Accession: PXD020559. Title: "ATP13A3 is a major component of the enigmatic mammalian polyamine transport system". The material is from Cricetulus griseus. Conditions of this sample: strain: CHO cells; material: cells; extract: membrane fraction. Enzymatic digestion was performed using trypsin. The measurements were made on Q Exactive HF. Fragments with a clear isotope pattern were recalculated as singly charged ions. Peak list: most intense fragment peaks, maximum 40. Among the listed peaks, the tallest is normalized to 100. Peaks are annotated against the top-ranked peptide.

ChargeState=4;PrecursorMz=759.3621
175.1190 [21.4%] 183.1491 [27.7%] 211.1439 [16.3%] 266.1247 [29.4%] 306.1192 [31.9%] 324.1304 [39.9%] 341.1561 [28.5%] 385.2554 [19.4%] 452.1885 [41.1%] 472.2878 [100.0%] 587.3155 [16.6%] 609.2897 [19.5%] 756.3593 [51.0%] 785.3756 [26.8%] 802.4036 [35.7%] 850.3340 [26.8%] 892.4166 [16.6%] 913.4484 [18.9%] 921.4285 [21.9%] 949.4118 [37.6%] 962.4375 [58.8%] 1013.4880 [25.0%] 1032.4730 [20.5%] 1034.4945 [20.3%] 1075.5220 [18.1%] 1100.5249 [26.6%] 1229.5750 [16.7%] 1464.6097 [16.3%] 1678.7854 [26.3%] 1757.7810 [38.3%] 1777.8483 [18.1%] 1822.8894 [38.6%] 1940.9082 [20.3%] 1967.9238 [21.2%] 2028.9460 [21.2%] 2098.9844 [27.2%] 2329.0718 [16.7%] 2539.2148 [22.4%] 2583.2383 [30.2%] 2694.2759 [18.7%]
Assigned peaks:
175.1190,y1
385.2554,y3
472.2878,y4
587.3155,y5
802.4036,y7
962.4375,y8
1075.5220,y9
2583.2383,y23
324.1304,b3
452.1885,b4
1464.6097,b13
785.3756,y7-NH3
2694.2759,y24-NH3
306.1192,b3-H2O
1757.7810,b16-H2O
2329.0718,b21-H2O
183.1491,PL-CO internal
211.1439,PL internal
266.1247,HQ internal
Candidate: ADHQPLTEASYVNLPTIALC(+57.02)NTDSPLR with a calcium ion in place of two protons (+37.947 Da); the site is not settled
Match probability: 40%